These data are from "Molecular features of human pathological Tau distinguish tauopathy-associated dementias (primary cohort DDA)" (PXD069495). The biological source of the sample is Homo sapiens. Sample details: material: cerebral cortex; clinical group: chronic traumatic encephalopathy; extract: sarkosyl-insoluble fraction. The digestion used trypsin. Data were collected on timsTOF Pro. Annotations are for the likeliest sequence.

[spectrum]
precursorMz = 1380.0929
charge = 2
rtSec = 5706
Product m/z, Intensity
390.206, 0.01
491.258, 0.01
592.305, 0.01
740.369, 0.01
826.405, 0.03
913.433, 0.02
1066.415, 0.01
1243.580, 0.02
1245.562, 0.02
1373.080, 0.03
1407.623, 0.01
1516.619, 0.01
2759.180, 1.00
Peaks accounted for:
390.21 → y4
491.26 → y5
592.31 → y6
826.41 → y8
913.43 → y9
1066.42 → b9
1243.58 → y12
1516.62 → b13
2759.18 → prec
Peptide: EDDFLNNAM(ox)SSLYSGWSSFTTGASR
ID confidence: 0.90
Calculated monoisotopic mass: 2758.1817 Da
Precursor error: -3.8 ppm
Bonds covered: 7 of 24
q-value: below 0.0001
Measured neutral mass: 2758.171 Da
Stretches of unproven order: E1-M9, S10-Y13, S14-W16, S18-F19, G22-R25